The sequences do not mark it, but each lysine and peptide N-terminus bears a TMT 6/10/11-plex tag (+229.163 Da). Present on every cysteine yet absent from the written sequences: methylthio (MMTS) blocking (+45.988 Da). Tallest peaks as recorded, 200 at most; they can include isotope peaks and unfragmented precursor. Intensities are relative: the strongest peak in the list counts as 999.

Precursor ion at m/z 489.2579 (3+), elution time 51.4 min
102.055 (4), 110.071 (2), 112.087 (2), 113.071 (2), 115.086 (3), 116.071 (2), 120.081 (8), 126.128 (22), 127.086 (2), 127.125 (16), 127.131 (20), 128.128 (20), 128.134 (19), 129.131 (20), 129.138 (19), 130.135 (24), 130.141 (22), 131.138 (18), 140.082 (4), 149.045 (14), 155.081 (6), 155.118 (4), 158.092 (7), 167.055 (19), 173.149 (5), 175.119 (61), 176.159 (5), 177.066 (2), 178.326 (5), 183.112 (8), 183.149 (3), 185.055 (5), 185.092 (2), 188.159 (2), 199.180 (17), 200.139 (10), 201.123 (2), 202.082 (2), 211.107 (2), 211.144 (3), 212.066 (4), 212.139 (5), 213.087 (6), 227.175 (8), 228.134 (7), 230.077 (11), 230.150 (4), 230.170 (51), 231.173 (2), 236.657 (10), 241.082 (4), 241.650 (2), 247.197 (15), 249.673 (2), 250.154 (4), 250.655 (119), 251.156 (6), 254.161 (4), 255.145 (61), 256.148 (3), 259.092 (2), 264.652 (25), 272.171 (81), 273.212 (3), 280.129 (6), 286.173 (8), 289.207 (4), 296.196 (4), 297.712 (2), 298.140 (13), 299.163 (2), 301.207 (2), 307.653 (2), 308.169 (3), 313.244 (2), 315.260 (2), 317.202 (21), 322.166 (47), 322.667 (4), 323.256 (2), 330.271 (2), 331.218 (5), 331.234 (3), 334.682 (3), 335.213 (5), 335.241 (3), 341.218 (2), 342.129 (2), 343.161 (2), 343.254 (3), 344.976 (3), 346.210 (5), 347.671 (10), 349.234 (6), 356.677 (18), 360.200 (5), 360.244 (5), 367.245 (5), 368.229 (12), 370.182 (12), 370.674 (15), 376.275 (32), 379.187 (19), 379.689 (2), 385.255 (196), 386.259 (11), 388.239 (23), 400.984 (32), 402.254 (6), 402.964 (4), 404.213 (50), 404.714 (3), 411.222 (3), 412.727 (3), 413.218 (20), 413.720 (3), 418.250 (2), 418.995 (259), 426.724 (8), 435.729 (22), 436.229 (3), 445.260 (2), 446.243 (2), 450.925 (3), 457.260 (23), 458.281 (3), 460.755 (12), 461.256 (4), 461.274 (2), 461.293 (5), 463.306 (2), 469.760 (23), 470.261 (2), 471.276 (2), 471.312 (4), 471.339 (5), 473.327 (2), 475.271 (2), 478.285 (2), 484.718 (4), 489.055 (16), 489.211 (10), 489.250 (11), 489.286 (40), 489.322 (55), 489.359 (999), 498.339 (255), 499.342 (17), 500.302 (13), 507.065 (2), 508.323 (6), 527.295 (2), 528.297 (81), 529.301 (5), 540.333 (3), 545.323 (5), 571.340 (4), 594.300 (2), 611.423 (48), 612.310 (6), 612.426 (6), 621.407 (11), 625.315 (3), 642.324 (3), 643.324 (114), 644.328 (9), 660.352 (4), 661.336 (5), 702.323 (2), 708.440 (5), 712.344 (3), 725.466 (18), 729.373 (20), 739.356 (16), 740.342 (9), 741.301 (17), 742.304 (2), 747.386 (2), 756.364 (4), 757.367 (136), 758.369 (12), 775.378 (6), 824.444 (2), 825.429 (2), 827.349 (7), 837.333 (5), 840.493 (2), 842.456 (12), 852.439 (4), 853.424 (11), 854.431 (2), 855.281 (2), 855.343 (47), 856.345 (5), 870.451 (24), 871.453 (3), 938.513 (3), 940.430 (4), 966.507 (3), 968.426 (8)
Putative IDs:
- SAS[Phospho]ADNLILPR [0.99]
Chemical formula: C57[13C]4H106N16[15N]O22P
Bonds covered: 9 of 10
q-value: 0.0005
Source protein: Cyclin-Y (Ccny, Q8BGU5)
Position in protein: 324-334
Organism: Mus musculus
Observed mass: 1464.752 Da
Residues the ladder does not order: S3-A4
What each peak is:
| m/z | ion |
|---|---|
| 112.087 | immonium R-17 |
| 126.128 | reporter ion |
| 127.125 | reporter ion |
| 127.131 | reporter ion |
| 128.128 | reporter ion |
| 128.134 | reporter ion |
| 129.131 | reporter ion |
| 129.138 | reporter ion |
| 130.135 | reporter ion |
| 130.141 | reporter ion |
| 131.138 | reporter ion |
| 158.092 | y1-17 |
| 175.119 | y1 |
| 183.149 | int. LP-28 |
| 199.180 | int. LI-28 |
| 200.139 | int. NL-28 |
| 202.082 | int. DN-28 |
| 211.144 | int. LP |
| 227.175 | int. LI |
| 228.134 | int. NL |
| 230.077 | int. DN |
| 230.170 | tag ion |
| 231.173 | tag ion isotope |
| 249.673 | y4^2 |
| 254.161 | y2-18 |
| 255.145 | y2-17 |
| 256.148 | y2-17 isotope |
| 272.171 | y2 |
| 289.207 | a1 |
| 317.202 | b1 |
| 341.218 | int. NLI |
| 343.161 | int. DNL |
| 360.244 | a2 |
| 367.245 | y3-18 |
| 368.229 | y3-17 |
| 385.255 | y3 |
| 386.259 | y3 isotope |
| 388.239 | b2 |
| 457.260 | b3-98 |
| 498.339 | y4 |
| 499.342 | y4 isotope |
| 528.297 | b4-98 |
| 529.301 | b4-98 isotope |
| 611.423 | y5 |
| 612.426 | y5 isotope |
| 643.324 | b5-98 |
| 644.328 | b5-98 isotope |
| 708.440 | y6-17 |
| 725.466 | y6 |
| 741.301 | b5 |
| 742.304 | b5 isotope |
| 757.367 | b6-98 |
| 758.369 | b6-98 isotope |
| 827.349 | a6 |
| 837.333 | b6-18 |
| 840.493 | y7 |
| 855.343 | b6 |
| 856.345 | b6 isotope |
| 870.451 | b7-98 |
| 871.453 | b7-98 isotope |
| 940.430 | a7 |
| 968.426 | b7 |

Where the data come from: The origin of the sample is Mus musculus. The sample: strain: C57BL/6J; material: quadriceps muscle; extract: TiO2 phosphopeptide enrichment (acetyl-lysine flow-through); sex: female; mixed groups: young, aged, aged + Corylin, pooled reference. Proteolytic enzyme: trypsin. Acquired on Orbitrap Fusion Lumos.